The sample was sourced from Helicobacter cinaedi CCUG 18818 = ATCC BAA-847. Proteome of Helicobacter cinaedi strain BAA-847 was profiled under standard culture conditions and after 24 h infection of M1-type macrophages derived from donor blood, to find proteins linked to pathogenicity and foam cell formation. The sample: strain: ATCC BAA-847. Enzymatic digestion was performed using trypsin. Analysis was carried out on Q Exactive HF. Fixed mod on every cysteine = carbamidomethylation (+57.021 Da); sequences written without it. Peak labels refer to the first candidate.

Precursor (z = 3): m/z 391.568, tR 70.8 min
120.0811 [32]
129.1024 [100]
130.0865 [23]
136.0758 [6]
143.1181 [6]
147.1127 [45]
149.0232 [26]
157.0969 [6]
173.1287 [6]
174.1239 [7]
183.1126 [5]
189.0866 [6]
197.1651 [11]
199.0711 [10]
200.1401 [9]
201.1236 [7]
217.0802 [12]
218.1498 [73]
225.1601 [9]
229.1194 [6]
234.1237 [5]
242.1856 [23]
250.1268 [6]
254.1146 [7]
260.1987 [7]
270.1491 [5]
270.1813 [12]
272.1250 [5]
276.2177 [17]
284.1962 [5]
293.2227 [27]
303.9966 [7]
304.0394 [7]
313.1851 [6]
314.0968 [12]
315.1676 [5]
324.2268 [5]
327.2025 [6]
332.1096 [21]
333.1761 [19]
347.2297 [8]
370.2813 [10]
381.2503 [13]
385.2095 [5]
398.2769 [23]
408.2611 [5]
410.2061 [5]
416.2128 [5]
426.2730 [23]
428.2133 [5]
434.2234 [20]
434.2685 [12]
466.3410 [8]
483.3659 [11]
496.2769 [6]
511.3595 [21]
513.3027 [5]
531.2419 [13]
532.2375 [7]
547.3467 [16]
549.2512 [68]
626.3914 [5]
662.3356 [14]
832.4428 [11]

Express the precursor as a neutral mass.
First m/z − 1.00728, then × 3: 1171.682 Da.

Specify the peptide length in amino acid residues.
11 residues.

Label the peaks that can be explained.
147.11  y1 +K
218.15  y2 +A
333.18  y3 +D
434.22  y4 +T
549.25  y5 +D
662.34  y6 +L
832.44  y8 +GL
242.19  b2 +LK
398.28  b4 +VG
511.36  b5 +L
129.10  y1-18
130.09  y1-17
200.14  y2-18
201.12  y2-17
315.17  y3-18
416.21  y4-18
531.24  y5-18
225.16  b2-17
324.23  b3-17
381.25  b4-17
370.28  a4
483.37  a5
157.10  int VG
189.09  int DT-28
199.07  int DT-18
217.08  int DT
229.12  int LD
270.18  int VGL
284.20  int GLL
314.10  int DTD-18
332.11  int DTD

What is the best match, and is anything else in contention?
LKVGLLDTDAK
Confidence: high